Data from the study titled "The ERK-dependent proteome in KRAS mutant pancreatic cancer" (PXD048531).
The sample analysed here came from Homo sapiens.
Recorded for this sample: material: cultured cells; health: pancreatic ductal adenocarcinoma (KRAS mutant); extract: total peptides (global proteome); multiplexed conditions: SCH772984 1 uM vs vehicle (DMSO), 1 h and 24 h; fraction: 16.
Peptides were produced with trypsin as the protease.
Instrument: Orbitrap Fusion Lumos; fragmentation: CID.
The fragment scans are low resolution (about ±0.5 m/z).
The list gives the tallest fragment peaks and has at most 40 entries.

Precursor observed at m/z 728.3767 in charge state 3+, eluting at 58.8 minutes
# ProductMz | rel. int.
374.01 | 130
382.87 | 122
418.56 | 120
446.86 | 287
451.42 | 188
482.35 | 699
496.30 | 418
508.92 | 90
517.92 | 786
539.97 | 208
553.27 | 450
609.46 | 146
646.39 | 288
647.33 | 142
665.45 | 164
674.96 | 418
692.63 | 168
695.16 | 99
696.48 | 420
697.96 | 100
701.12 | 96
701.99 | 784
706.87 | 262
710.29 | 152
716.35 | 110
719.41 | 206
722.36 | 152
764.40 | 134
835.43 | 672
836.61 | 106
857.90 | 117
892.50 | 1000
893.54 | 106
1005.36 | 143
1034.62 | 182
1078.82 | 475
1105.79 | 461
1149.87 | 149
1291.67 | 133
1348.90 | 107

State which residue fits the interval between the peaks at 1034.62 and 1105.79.
For a gap of 71.17, the match is alanine (A), with residue mass 71.04.

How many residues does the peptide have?
It has 18 residues.

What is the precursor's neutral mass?
Take the m/z, subtract 1.00728, multiply what remains by 3, and you get 2182.108 Da.

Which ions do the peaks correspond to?
b5²⁺ 382.87
y7²⁺ 418.56
y8²⁺ or b6²⁺ 446.86
b7²⁺ 482.35
y4 496.30
b8²⁺ 517.92
y9²⁺ 539.97
b9²⁺ 553.27
y5 609.46
y12²⁺ or b10²⁺ 646.39
b4 665.45
b11²⁺ 674.96
y13²⁺ 710.29
b5 764.40
y7 835.43
y7 M+1 836.61
y8 or b6 892.50
b17²⁺ 1005.36
b8 1034.62
y9 1078.82
b9 1105.79
y10 1149.87
y12 or b10 1291.67
b11 1348.90

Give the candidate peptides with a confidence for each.
[TMTpro]-TDGSVQAAAWGPELPSHR
Match probability: 0.99

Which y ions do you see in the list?
y4, y5, y7, y9, y10 and y13.